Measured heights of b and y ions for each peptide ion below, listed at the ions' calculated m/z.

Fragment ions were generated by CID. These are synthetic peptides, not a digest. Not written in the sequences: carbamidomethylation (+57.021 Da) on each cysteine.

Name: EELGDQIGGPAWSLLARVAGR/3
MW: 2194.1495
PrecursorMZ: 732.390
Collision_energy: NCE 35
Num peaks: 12
471.80 10 y9 2+
544.22 10 b5
648.88 60 y12 2+
672.28 20 b6
677.39 170 y13 2+
705.90 999 y14 2+
762.44 290 y15 2+
785.37 50 b7
826.47 170 y16 2+
883.99 30 y17 2+
912.50 180 y18 2+
969.04 100 y19 2+

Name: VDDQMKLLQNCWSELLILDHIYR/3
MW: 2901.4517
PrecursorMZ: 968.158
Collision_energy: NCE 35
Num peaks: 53
330.13 16 b3
338.18 49 y2
359.17 33 b6 2+
408.72 49 y6 2+
415.71 49 b7 2+
451.27 82 y3
458.19 65 b4
465.26 65 y7 2+
472.25 33 b8 2+
521.81 65 y8 2+
578.35 49 y9 2+
588.33 442 y4
589.23 311 b5
642.87 82 y10 2+
673.32 98 b11 2+
686.39 49 y11 2+
703.35 590 y5
717.32 147 b6
766.36 82 b12 2+
779.42 115 y12 2+
809.87 131 b13 2+
816.44 966 y6
830.41 328 b7
859.44 360 y13 2+
874.39 213 b14 2+
916.46 377 y14 2+
929.52 999 y7
930.93 672 b15 2+
943.49 508 b8
980.49 49 y15 2+
987.48 82 b16 2+
1037.03 311 y16 2+
1042.60 557 y8
1044.02 311 b17 2+
1071.55 147 b9
1093.57 590 y17 2+
1100.56 65 b18 2+
1155.69 279 y9
1158.07 360 b19 2+
1185.59 115 b10
1223.14 180 y19 2+
1226.60 65 b20 2+
1283.15 98 b21 2+
1284.73 164 y10
1287.17 49 y20 2+
1344.69 49 y21 2+
1345.62 98 b11
1364.68 115 b22 2+
1371.76 229 y11
1531.70 49 b12
1557.84 33 y12
1618.74 16 b13
1747.78 16 b14

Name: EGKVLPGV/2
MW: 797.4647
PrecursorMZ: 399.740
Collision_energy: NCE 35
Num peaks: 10
118.09 20 y1
175.11 40 y2
272.16 999 y3
312.69 20 b6 2+
335.22 20 y7 2+
341.20 20 b7 2+
385.24 40 y4
484.31 10 y5
527.32 61 b5
681.39 20 b7

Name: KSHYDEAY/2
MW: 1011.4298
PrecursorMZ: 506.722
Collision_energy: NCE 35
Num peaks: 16
182.08 320 y1
216.13 20 b2
253.12 120 y2
316.15 130 b5 2+
353.19 120 b3
380.67 60 b6 2+
382.16 20 y3
416.19 999 b7 2+
497.19 450 y4
516.26 60 b4
631.28 130 b5
660.25 70 y5
760.33 180 b6
797.31 50 y6
831.36 619 b7
884.34 20 y7

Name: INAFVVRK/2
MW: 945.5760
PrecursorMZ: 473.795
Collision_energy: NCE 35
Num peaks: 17
147.11 20 y1
228.13 500 b2
299.17 310 b3
303.21 110 y2
324.71 40 y5 2+
360.23 230 y6 2+
400.74 80 b7 2+
402.28 370 y3
417.25 929 y7 2+
446.24 260 b4
501.35 529 y4
545.31 60 b5
644.38 60 b6
648.42 749 y5
719.46 999 y6
800.48 120 b7
833.50 180 y7

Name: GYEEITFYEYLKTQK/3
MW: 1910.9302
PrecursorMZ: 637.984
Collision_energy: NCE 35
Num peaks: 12
221.09 70 b2
350.13 30 b3
455.26 10 y7 2+
479.18 40 b4
536.79 50 y8 2+
592.26 50 b5
610.32 100 y9 2+
660.85 270 y10 2+
693.31 20 b6
717.39 180 y11 2+
781.91 390 y12 2+
846.43 999 y13 2+

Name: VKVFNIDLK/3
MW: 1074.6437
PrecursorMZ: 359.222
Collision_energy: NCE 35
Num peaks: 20
147.11 70 y1
188.12 10 y3 2+
228.17 100 b2
237.66 10 b4 2+
244.66 150 y4 2+
260.20 260 y2
294.68 140 b5 2+
301.68 70 y5 2+
327.24 30 b3
351.22 250 b6 2+
375.22 999 y3
408.73 150 b7 2+
424.75 210 y7 2+
465.28 30 b8 2+
474.31 90 b4
488.31 949 y4
588.35 180 b5
602.35 70 y5
701.43 20 b6
816.46 10 b7

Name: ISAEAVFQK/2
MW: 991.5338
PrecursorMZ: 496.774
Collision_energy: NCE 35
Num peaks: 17
147.11 10 y1
201.12 250 b2
272.16 30 b3
275.17 30 y2
396.72 120 y7 2+
401.20 110 b4
422.24 290 y3
440.23 80 y8 2+
472.24 80 b5
521.31 240 y4
571.31 140 b6
592.35 340 y5
718.38 40 b7
721.39 270 y6
792.43 999 y7
846.44 90 b8
879.46 400 y8

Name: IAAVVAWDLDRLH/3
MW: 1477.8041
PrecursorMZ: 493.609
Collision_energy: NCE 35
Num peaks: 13
185.13 123 b2
256.17 46 b3
327.19 46 y5 2+
355.23 31 b4
425.26 15 y3
454.30 15 b5
477.74 31 y7 2+
513.26 61 y8 2+
562.80 200 y9 2+
605.83 31 b11 2+
612.33 138 y10 2+
647.85 999 y11 2+
683.37 645 y12 2+

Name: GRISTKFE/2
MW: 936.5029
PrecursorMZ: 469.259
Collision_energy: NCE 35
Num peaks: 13
148.06 60 y1
214.13 30 b2
295.13 552 y2
322.20 75 b6 2+
395.73 999 b7 2+
414.25 45 b4
423.22 45 y3
515.29 104 b5
524.27 15 y4
611.30 30 y5
643.39 939 b6
724.39 45 y6
790.46 60 b7

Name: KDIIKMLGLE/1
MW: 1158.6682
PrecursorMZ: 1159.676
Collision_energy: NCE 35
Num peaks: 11
357.21 20 b3
470.30 60 b4
598.39 120 b5
690.39 100 y6
729.43 110 b6
803.47 30 y7
842.52 390 b7
899.54 210 b8
916.55 90 y8
1012.62 999 b9
1031.58 50 y9

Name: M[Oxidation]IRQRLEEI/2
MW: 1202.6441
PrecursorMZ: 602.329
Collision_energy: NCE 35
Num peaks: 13
261.13 57 b2
351.20 171 b5 2+
407.74 114 b6 2+
417.23 86 b3
472.26 999 b7 2+
503.27 29 y4
528.81 400 y8 2+
536.78 885 b8 2+
545.29 57 b4
659.37 86 y5
701.39 57 b5
787.43 228 y6
1056.62 29 y8